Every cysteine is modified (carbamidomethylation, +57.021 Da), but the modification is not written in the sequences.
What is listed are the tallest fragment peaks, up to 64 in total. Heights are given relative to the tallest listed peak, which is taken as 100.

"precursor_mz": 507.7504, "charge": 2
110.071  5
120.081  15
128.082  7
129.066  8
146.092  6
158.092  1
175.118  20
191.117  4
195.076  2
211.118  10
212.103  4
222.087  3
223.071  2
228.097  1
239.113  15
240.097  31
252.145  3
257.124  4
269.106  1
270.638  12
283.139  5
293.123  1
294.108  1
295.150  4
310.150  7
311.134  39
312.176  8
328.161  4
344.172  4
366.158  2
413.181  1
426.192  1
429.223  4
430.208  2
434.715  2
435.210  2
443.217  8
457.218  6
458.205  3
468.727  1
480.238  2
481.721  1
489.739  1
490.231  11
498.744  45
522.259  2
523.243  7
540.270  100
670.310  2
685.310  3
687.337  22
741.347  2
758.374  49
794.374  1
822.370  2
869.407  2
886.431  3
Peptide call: QQAFPMHR (secure, 99%)
Chemical formula: C44H67N15O11S | Precursor error: -0.3 ppm | Explained intensity: 84% | Backbone bonds with an ion: 7 of 7 | Residues whose order the peaks leave open: none
Marked peaks:
175.118 y1
312.176 y2
443.217 y3
540.270 y4
270.638 y4 2+
687.337 y5
344.172 y5 2+
758.374 y6
886.431 y7
257.124 b2
328.161 b3
158.092 y1-NH3
295.150 y2-NH3
426.192 y3-NH3
522.259 y4-H2O
523.243 y4-NH3
670.310 y5-NH3
741.347 y6-NH3
869.407 y7-NH3
435.210 y7-NH3 2+
239.113 b2-H2O
240.097 b2-NH3
310.150 b3-H2O
311.134 b3-NH3
457.218 b4-H2O
458.205 b4-NH3
685.310 b6-H2O
822.370 b7-H2O
498.744 precursor-H2O 2+
269.106 int. MH
366.158 int. PMH
110.071 immonium H
120.081 immonium F

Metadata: The origin of the sample is Homo sapiens. Fragmented using HCD.